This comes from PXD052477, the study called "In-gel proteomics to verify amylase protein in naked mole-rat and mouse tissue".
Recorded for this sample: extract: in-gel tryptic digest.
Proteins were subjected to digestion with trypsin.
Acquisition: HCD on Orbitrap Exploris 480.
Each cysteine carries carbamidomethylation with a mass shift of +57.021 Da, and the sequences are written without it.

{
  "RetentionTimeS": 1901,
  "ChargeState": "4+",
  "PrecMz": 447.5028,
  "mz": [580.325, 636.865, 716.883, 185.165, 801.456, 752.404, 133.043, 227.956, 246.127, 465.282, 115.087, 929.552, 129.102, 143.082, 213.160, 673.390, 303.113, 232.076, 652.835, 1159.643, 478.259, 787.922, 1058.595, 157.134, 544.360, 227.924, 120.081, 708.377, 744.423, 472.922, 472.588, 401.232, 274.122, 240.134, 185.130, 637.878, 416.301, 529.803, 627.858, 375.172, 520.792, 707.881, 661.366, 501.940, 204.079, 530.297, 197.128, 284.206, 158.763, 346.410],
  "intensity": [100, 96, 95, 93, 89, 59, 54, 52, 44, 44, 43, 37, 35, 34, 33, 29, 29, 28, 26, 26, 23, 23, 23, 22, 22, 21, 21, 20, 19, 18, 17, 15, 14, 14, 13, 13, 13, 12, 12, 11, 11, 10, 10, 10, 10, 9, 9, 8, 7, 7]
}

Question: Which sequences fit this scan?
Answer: VLAACLTEKGAEQLRK 0.99

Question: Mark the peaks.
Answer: 416.301 y3+, 544.360 y4+, 673.390 y5+, 744.423 y6+, 801.456 y7+, 401.232 y7++, 929.552 y8+, 465.282 y8++, 1058.595 y9+, 529.803 y9++, 1159.643 y10+, 580.325 y10++, 636.865 y11++, 716.883 y12++, 478.259 y12+++, 752.404 y13++, 501.940 y13+++, 787.922 y14++, 213.160 b2+, 129.102 y1-H2O+, 520.792 y9-H2O++, 627.858 y11-H2O++, 707.881 y12-H2O++, 708.377 y12-NH3++, 185.165 a2+, 115.087 internal AA-CO, 143.082 internal AA, 157.134 internal LA-CO, 185.130 internal LA, 204.079 internal AC-CO, 232.076 internal AC, 246.127 internal CL-CO, 274.122 internal CL, 303.113 internal AAC, 375.172 internal CLT, 133.043 immonium C(cam)

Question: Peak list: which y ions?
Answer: y3, y4, y5, y6, y7, y8, y9, y10, y11, y12, y13 and y14.

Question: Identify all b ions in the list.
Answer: b2.

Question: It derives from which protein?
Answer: 17-beta-hydroxysteroid dehydrogenase type 6 (HSD17B6, G5BB63, Heterocephalus glaber), residues 56 to 71; number of other genes with the same peptide: 2.